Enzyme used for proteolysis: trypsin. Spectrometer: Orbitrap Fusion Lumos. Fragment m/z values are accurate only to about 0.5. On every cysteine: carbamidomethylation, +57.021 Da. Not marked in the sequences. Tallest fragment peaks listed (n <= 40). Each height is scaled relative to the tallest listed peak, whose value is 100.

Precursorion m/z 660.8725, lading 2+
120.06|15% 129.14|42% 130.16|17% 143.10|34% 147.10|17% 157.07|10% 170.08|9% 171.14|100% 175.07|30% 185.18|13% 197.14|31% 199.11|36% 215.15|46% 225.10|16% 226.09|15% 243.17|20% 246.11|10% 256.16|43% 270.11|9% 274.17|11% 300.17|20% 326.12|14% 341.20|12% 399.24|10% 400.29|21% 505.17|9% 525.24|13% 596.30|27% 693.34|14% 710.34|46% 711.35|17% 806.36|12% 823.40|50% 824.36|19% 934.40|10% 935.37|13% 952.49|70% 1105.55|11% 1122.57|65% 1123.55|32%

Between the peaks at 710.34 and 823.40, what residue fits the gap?
Subtraction gives 113.06, which matches the residue mass of leucine or isoleucine (L/I) (113.08).

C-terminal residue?
That is arginine (R).

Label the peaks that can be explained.
y1+ +R at 175.07, y2+ +V at 274.17, y4+ +NH at 525.24, y5+ +A at 596.30, y6+ +N at 710.34, y7+ +I at 823.40, y8+ +E at 952.49, y10+ +GL at 1122.57, b2+ +VV at 199.11, b3+ +G at 256.16, y1-H2O+ at 157.07, y6-NH3+ at 693.34, y7-NH3+ at 806.36, y8-H2O+ at 934.40, y8-NH3+ at 935.37, y10-NH3+ at 1105.55, a2+ at 171.14, a4+ at 341.20, y6+ isotope at 711.35, y7+ isotope at 824.36, y10+ isotope at 1123.55

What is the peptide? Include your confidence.
VVGLEINANHVR
Estimated confidence: 0.99
Runners-up: none found

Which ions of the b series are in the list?
b2 and b3.

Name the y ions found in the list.
y1, y2, y4, y5, y6, y7, y8 and y10.

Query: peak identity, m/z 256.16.
The peak at m/z 256.16 is the ion b3+, which here means the first 3 residues (VVG), charge 1+.

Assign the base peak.
Identity of m/z 171.14: a2+ - the first 2 residues (VV), charge 1+, minus CO.